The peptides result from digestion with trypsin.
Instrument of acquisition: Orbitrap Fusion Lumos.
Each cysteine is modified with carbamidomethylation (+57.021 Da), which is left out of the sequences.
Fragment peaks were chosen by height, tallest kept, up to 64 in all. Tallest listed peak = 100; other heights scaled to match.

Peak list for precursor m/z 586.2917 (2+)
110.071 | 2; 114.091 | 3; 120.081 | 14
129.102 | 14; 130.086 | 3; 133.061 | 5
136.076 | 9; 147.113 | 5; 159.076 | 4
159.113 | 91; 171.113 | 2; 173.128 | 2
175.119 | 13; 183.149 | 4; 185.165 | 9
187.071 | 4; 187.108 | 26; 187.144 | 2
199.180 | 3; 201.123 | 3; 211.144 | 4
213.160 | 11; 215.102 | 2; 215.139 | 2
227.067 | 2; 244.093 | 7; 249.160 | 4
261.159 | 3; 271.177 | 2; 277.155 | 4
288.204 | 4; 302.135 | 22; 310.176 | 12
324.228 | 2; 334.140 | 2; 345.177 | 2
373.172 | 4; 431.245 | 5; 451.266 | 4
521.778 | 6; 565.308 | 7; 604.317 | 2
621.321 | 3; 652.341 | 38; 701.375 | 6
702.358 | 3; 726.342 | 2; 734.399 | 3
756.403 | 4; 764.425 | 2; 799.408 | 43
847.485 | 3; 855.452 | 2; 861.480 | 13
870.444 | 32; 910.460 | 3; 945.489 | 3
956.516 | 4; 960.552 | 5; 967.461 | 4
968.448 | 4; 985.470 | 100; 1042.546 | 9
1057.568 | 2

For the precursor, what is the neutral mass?
Neutral mass: 1170.569 Da; formula: (m/z − 1.00728) × 2.

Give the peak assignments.
175.12  y1
288.20  y2
451.27  y3
565.31  y4
652.34  y5
799.41  y6
870.44  y7
985.47  y8
187.11  b2
302.14  b3
373.17  b4
271.18  y2-17
967.46  y8-18
968.45  y8-17
159.11  a2
345.18  a4
159.08  internal-DA-28
187.07  internal-DA
215.10  internal-VD
249.16  internal-YL-28
277.16  internal-YL
334.14  internal-DAF
120.08  Imm-F
136.08  Imm-Y

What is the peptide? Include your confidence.
SVDAFSNYLR
Match confidence: secure, 99%
Close rivals: none

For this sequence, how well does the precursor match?
Taking 586.2907 as the calculated m/z, the error equals +1.6 ppm.

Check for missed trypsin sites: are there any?
Count: 0.